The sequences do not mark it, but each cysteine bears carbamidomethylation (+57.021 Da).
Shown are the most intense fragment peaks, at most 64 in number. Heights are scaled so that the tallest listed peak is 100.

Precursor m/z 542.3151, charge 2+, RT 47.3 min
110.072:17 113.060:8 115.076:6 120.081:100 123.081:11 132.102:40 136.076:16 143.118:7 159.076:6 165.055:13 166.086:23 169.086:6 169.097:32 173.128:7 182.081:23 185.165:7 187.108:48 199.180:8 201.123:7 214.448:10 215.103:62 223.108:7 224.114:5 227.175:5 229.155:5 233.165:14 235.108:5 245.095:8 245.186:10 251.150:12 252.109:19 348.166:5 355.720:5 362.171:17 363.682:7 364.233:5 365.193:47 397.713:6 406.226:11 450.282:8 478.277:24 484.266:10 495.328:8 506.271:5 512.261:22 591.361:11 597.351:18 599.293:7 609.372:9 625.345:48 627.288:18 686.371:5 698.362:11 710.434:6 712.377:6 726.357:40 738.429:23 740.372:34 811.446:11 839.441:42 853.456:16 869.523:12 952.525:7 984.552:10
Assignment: VDFINHLIL (prob. 99%)
Theoretical neutral mass: 1082.6124 Da
Error: +3.0 ppm
Share of listed intensity explained: 56%
Backbone bonds with an ion: 8 of 8
Peptide ends: one end was not made by the enzyme
Residues the ladder does not order: none
Annotated peaks: Imm-H (110.072) | Imm-F (120.081) | y1 (132.102) | a2 (187.108) | b2 (215.103) | internal-NH-CO (224.114) | y2-H2O (227.175) | y2 (245.186) | internal-HL (251.150) | internal-NH (252.109) | b3 (362.171) | b6++ (363.682) | internal-HLI (364.233) | internal-INH (365.193) | internal-INHL (478.277) | y8-NH3++ (484.266) | y4 (495.328) | internal-FINH (512.261) | y5 (609.372) | a6 (698.362) | b6 (726.357) | a7 (811.446) | b7 (839.441) | y7 (869.523) | b8 (952.525) | y8 (984.552)

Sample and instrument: The origin of the sample is Legionella pneumophila. Cleavage enzyme: trypsin. MS2 spectra: HCD, acquired on Q Exactive.